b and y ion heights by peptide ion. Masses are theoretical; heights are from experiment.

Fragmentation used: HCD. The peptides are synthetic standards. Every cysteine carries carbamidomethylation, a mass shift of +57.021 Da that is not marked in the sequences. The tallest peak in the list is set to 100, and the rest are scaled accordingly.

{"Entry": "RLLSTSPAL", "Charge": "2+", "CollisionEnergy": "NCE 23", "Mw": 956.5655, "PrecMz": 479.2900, "mz": [132.102, 203.139, 270.192, 300.192, 329.698, 378.224, 383.277, 387.224, 413.743, 488.271, 571.356, 575.304, 658.388, 688.388, 826.478], "intensity": [23.9, 1.6, 0.9, 60.8, 2.3, 15.4, 4.2, 5.5, 13.2, 0.5, 7.7, 1.1, 100.0, 0.3, 62.6], "ann": ["y1", "y2", "b2", "y3", "b6(2+)", "b7(2+)", "b3", "y4", "b8(2+)", "y5", "b5", "y6", "b6", "y7", "b8"]}

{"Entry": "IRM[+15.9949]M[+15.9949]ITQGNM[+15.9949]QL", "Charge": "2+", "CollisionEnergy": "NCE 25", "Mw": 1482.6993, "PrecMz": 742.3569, "mz": [260.160, 270.192, 407.196, 417.228, 453.730, 521.239, 539.263, 564.263, 578.260, 612.780, 676.810, 677.347, 685.815, 706.319, 778.395, 807.367, 906.454, 920.451, 963.475, 1067.486, 1077.518, 1214.521, 1224.553, 1352.612], "intensity": [30.4, 11.7, 30.7, 3.8, 1.4, 9.4, 13.2, 12.7, 26.8, 87.2, 81.3, 100.0, 8.1, 26.0, 51.1, 38.7, 82.7, 3.2, 21.2, 1.3, 40.9, 6.0, 43.6, 1.2], "ann": ["y2", "b2", "y3", "b3", "b7(2+)", "y4", "b9(2+)", "b4", "y5", "b10(2+)", "b11(2+)", "b5", "y11(2+)", "y6", "b6", "y7", "b7", "y8", "b8", "y9", "b9", "y10", "b10", "b11"]}

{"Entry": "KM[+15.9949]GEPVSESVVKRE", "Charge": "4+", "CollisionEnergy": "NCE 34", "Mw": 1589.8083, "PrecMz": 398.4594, "mz": [148.060, 231.604, 266.166, 276.138, 280.131, 304.162, 315.700, 333.159, 359.216, 377.212, 420.226, 423.738, 432.257, 462.202, 467.254, 516.788, 531.325, 559.254, 565.314, 630.393, 658.323, 717.425, 846.468, 933.500, 1032.568], "intensity": [16.6, 4.0, 4.8, 3.9, 6.8, 10.4, 4.4, 10.1, 43.5, 9.2, 1.2, 11.9, 30.4, 68.4, 100.0, 14.3, 53.9, 22.0, 5.0, 18.6, 1.1, 55.8, 5.3, 9.7, 1.4], "ann": ["y1", "b4(2+)", "y4(2+)", "b2", "b5(2+)", "y2", "y5(2+)", "b3", "y6(2+)", "y10(3+)", "y11(3+)", "y7(2+)", "y3", "b4", "y8(2+)", "y9(2+)", "y4", "b5", "y10(2+)", "y5", "b6", "y6", "y7", "y8", "y9"]}

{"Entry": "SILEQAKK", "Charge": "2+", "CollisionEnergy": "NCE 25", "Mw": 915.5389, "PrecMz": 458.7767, "mz": [147.113, 201.123, 275.208, 302.177, 314.207, 346.245, 358.719, 415.261, 443.250, 474.303, 571.309, 603.346, 642.346, 716.430, 770.441, 829.514], "intensity": [10.2, 43.6, 3.2, 0.2, 5.9, 2.9, 32.7, 7.7, 1.8, 8.6, 1.1, 26.5, 2.7, 100.0, 0.9, 0.7], "ann": ["y1", "b2", "y2", "y5(2+)", "b3", "y3", "y6(2+)", "y7(2+)", "b4", "y4", "b5", "y5", "b6", "y6", "b7", "y7"]}

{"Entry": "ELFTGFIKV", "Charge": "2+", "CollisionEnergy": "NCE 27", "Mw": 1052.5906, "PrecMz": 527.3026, "mz": [118.086, 243.134, 246.181, 332.705, 359.265, 390.202, 406.239, 462.781, 468.763, 491.250, 506.334, 548.271, 563.355, 664.403, 695.340, 808.424, 811.471, 924.555, 936.519], "intensity": [15.3, 48.4, 74.1, 7.2, 19.7, 7.0, 29.4, 2.2, 0.5, 2.7, 14.0, 2.5, 90.6, 94.3, 5.7, 4.3, 100.0, 3.1, 0.8], "ann": ["y1", "b2", "y2", "y6(2+)", "y3", "b3", "y7(2+)", "y8(2+)", "b8(2+)", "b4", "y4", "b5", "y5", "y6", "b6", "b7", "y7", "y8", "b8"]}

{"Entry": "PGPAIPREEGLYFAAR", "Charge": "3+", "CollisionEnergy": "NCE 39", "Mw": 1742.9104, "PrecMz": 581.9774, "mz": [155.081, 175.119, 232.634, 246.156, 252.134, 317.193, 323.171, 436.255, 464.262, 606.312, 627.325, 654.838, 711.380, 740.409, 746.899, 795.425, 797.430, 823.936, 926.473, 1004.516, 1055.516, 1117.600, 1308.670], "intensity": [30.3, 30.4, 0.5, 3.6, 4.2, 7.2, 11.2, 1.3, 10.8, 2.9, 11.1, 65.7, 26.6, 2.0, 50.3, 39.3, 13.1, 100.0, 5.9, 0.7, 10.1, 1.1, 1.4], "ann": ["b2", "y1", "y4(2+)", "y2", "b3", "y3", "b4", "b5", "y4", "y10(2+)", "y5", "y11(2+)", "y12(2+)", "y6", "y13(2+)", "y14(2+)", "y7", "y15(2+)", "y8", "b10", "y9", "b11", "y11"]}

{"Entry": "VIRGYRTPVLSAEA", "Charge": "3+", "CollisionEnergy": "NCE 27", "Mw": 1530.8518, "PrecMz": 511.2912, "mz": [219.098, 290.135, 369.261, 423.751, 521.811, 578.353, 621.870, 657.388, 721.909], "intensity": [2.8, 0.6, 0.4, 0.6, 6.9, 14.3, 23.9, 76.0, 100.0], "ann": ["y2", "y3", "b3", "b7(2+)", "b9(2+)", "b10(2+)", "b11(2+)", "b12(2+)", "b13(2+)"]}